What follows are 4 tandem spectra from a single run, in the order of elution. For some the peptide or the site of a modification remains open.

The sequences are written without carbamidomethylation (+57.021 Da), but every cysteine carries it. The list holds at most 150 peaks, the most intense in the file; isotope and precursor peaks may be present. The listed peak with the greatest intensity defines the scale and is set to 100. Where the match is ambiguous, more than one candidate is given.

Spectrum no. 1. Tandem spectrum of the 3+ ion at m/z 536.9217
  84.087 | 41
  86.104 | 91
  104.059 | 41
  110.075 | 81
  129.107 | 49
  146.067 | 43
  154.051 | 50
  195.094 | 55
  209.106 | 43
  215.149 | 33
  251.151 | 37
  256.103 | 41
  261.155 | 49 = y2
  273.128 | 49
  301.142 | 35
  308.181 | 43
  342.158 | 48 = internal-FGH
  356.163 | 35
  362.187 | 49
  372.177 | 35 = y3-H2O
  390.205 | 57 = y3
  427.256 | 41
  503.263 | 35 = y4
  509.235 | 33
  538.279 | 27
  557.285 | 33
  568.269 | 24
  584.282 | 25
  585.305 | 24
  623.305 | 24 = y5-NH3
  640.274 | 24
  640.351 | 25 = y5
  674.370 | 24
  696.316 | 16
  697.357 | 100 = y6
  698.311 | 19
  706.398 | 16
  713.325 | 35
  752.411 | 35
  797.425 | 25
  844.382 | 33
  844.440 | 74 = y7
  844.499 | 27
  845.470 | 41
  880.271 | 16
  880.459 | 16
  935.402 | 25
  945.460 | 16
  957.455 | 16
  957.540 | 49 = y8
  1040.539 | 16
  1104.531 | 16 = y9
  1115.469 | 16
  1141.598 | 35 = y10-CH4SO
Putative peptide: MSNATM(ox)LFGHIENK, 55%; M(ox)SNATMLFGHIENK, 45%
The fragments leave the site open.

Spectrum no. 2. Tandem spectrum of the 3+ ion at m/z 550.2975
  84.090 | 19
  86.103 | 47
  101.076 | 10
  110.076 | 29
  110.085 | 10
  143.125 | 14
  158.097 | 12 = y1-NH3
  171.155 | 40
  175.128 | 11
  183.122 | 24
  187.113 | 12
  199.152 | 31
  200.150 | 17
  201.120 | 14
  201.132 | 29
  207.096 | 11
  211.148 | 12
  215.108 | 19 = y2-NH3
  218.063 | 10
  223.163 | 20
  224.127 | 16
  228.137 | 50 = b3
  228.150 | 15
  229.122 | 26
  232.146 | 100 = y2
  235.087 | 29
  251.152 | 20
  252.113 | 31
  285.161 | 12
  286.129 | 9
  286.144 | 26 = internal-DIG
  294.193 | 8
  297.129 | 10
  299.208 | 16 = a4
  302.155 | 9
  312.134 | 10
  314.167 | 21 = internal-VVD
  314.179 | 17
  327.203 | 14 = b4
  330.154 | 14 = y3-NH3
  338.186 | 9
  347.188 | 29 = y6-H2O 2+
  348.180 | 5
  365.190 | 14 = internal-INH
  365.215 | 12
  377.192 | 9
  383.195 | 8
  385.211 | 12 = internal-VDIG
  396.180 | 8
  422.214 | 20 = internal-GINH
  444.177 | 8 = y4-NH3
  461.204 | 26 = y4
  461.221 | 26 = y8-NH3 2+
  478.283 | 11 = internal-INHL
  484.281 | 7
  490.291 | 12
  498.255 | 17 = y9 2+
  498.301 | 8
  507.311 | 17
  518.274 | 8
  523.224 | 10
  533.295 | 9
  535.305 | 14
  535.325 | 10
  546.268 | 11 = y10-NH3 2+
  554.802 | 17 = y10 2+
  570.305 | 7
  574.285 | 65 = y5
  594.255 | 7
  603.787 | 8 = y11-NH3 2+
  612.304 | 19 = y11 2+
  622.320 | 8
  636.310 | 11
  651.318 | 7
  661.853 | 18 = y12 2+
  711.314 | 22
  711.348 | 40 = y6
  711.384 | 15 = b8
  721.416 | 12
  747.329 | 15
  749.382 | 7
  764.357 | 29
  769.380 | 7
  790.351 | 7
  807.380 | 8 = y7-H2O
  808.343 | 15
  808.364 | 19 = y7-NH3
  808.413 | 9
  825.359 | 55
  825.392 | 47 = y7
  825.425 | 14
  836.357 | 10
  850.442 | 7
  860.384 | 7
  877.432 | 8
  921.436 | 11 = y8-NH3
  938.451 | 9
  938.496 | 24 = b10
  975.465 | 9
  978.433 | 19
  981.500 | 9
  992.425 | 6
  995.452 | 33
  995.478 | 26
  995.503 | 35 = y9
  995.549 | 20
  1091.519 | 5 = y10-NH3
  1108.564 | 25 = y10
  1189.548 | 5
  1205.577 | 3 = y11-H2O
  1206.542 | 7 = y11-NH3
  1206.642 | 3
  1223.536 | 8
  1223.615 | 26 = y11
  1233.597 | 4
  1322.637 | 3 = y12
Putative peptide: GAVVVDIGINHLNDGR, 99%
Modified residues: none
Error: +0.9 ppm
Explained intensity: 42%
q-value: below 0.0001
Species: Helicobacter pylori

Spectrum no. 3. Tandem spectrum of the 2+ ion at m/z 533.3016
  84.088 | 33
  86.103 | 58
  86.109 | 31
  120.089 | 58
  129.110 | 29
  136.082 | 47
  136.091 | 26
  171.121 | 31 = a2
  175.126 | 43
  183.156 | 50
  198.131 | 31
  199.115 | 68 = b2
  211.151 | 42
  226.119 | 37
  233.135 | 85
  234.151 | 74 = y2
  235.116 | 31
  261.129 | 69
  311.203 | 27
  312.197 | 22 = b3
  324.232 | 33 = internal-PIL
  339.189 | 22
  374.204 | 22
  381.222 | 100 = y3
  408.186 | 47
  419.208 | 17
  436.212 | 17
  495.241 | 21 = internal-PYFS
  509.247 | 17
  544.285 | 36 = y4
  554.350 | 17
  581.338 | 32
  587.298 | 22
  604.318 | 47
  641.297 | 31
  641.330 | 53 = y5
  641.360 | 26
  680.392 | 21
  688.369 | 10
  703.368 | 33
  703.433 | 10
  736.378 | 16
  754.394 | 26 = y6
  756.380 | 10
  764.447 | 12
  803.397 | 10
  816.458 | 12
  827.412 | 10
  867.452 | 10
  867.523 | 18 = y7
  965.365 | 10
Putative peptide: TPILPYFSK, 99%
Modified residues: none
Error: -1.9 ppm
Explained intensity: 29%
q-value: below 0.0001

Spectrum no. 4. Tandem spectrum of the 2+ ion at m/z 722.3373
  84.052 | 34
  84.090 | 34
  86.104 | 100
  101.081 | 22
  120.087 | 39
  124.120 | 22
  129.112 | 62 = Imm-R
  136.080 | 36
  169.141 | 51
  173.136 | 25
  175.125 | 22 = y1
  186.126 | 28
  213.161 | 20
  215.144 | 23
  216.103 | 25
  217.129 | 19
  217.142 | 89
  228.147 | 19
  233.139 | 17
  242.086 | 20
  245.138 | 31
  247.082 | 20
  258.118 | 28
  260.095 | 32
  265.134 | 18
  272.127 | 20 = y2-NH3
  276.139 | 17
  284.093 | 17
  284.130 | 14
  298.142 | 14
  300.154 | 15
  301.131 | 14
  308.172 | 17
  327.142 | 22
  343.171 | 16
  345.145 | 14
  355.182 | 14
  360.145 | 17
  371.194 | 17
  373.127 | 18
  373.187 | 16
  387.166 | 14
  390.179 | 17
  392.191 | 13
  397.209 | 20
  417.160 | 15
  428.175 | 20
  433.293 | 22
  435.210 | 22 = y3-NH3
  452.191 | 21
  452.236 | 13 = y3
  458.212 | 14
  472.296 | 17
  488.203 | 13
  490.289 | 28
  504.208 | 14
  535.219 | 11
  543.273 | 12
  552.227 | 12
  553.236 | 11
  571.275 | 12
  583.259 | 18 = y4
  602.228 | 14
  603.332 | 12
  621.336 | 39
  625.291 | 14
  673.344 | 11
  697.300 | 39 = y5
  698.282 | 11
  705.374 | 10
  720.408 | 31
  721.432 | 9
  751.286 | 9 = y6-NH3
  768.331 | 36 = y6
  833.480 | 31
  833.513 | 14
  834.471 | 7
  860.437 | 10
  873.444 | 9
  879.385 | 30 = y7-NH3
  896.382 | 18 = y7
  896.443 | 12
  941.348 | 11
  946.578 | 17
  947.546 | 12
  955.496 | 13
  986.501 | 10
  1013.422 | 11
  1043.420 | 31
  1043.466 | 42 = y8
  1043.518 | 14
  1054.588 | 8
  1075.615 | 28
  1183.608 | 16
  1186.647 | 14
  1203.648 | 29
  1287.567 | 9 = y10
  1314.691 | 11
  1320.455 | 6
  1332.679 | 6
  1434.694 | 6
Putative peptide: GVPFFQANMYNR, 90%
Modified residues: none
Error: -11.4 ppm
Explained intensity: 16%
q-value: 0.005

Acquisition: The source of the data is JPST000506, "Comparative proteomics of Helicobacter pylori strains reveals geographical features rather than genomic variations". Digested with trypsin.